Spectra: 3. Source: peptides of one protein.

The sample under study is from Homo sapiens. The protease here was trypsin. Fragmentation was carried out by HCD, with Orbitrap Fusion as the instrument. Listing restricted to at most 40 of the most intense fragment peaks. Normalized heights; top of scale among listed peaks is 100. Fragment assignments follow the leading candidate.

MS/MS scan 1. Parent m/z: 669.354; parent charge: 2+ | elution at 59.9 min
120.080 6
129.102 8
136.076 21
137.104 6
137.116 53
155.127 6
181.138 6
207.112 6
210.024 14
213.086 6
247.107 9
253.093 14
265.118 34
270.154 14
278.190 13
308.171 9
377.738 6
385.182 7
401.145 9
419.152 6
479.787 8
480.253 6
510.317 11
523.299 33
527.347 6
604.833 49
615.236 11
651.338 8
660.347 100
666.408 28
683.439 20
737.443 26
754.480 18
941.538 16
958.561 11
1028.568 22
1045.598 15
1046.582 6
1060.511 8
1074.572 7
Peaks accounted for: 181.138 y1 +R(+6), 278.190 y2 +P, 527.347 y4 +SR(+6), 683.439 y6 +GV, 754.480 y7 +A, 377.738 y7++, 958.561 y9 +GF, 479.787 y9++, 1045.598 y10 +S, 523.299 y10++, 604.833 y11++ +Y, 1060.511 b10, 510.317 y4-NH3, 666.408 y6-NH3, 737.443 y7-NH3, 941.538 y9-NH3, 1028.568 y10-NH3, 419.152 b4-H2O, 265.118 a2, 660.347 precursor-H2O++, 120.080 immonium F, 136.076 immonium Y
Sequence: EYSGFAGVSR(+6)PR(+6) (almost certain, 99%)

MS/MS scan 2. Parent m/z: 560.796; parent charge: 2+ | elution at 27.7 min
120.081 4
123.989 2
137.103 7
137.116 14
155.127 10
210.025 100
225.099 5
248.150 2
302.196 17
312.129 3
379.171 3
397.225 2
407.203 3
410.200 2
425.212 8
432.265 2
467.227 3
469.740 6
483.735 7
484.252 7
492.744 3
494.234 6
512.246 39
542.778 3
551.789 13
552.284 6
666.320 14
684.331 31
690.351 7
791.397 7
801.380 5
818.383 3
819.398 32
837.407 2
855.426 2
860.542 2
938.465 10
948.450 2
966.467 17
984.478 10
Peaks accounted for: 155.127 y1 +K(+8), 302.196 y2 +F, 855.426 y6, 984.478 y7 +E, 492.744 y7++, 432.265 b3 +K(+8)ER(+10), 690.351 b5 +EE, 819.398 b6 +E, 410.200 b6++, 966.467 b7 +F, 483.735 b7++, 137.116 y1-H2O, 837.407 y6-H2O, 248.150 b2-H2O, 801.380 b6-H2O, 948.450 b7-H2O, 791.397 a6, 938.465 a7, 551.789 precursor-H2O++, 552.284 precursor-NH3++, 120.081 immonium F
Sequence: K(+8)ER(+10)EEEFK(+8) (almost certain, 99%)

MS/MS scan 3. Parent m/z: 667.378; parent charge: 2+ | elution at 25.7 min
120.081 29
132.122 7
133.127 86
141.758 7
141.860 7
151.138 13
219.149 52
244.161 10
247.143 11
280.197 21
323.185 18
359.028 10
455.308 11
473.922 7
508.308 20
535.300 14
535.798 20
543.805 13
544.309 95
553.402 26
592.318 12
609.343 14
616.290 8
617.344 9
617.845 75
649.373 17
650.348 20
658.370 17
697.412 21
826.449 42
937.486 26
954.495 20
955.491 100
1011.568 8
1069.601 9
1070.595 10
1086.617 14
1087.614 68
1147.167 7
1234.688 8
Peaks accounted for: 151.138 y1 +K(+4), 323.185 y3 +GD, 455.308 y4 +K(+4), 697.412 y6 +NQ, 826.449 y7 +E, 955.491 y8 +E, 1087.614 y9 +K(+4), 544.309 y9++, 1234.688 y10 +F, 617.845 y10++, 247.143 b2 +VF, 508.308 b4 +K(+4)E, 1011.568 b8, 592.318 b10++ +GD, 133.127 y1-H2O, 937.486 y8-H2O, 1069.601 y9-H2O, 1070.595 y9-NH3, 535.300 y9-H2O++, 535.798 y9-NH3++, 219.149 a2, 658.370 precursor-H2O++, 280.197 internal FK(+4), 120.081 immonium F
Sequence: VFK(+4)EENQK(+4)GDK(+4) (almost certain, 99%)

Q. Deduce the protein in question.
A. Bcl-2-associated transcription factor 1 (BCLAF1, Q9NYF8).

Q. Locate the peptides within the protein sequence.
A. VFKEENQKGDK (674-684), KEREEEFK (771-778), EYSGFAGVSRPR (785-796).

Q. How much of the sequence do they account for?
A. 31 of 920 residues (3%).